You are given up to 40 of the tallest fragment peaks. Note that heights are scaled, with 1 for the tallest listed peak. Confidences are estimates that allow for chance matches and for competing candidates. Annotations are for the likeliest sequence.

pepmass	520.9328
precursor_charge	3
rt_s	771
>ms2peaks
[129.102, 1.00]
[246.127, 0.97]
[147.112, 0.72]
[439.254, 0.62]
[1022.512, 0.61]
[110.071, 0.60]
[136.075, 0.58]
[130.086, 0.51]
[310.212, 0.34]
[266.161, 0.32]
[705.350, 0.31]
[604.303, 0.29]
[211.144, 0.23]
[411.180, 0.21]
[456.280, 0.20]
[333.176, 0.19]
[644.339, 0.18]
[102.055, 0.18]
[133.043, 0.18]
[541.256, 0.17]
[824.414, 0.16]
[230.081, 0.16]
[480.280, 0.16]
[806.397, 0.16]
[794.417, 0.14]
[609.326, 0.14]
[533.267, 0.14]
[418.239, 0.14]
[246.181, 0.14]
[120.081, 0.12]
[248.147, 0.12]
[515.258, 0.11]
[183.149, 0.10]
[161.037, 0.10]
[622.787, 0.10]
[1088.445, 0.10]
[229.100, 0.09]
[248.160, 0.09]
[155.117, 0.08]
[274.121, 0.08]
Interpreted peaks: 147.112 (y1+ +K), 246.181 (y2+ +V), 480.280 (y4+ +YA), 609.326 (y5+ +E), 1022.512 (y9+), 644.339 (y11++ +HK), 274.121 (b2+ +C(cam)I), 411.180 (b3+ +H), 541.256 (b9++), 622.787 (b10++ +Y), 129.102 (y1-H2O+), 130.086 (y1-NH3+), 806.397 (b7-H2O+), 133.043 (a1+), 246.127 (a2+), 515.258 (precursor-NH3+++), 266.161 (int HK), 102.055 (immonium E), 110.071 (immonium H), 136.075 (immonium Y)
Candidate peptides: {"C(cam)IHKPTSQEYAVK": "99%"}
Modifications: carbamidomethylation on C1
Calculated mass: 1559.7766 Da
Cleavages seen: 8 of 12
Protein match: Phosphorylase b kinase gamma catalytic chain, skeletal muscle/heart isoform (PHKG1, Q16816)
Location: 37-49
Organism: Homo sapiens
Order not fixed by the main ion series: C1-I2, P5-Q8

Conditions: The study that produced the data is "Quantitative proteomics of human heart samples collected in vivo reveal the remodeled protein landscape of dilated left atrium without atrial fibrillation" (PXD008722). Taxonomy: Homo sapiens. Sample details: material: right atrium biopsy; clinical group: mitral valve regurgitation; fraction: 2. Digestion enzyme: trypsin. Instrument = Q Exactive; fragmentation = HCD.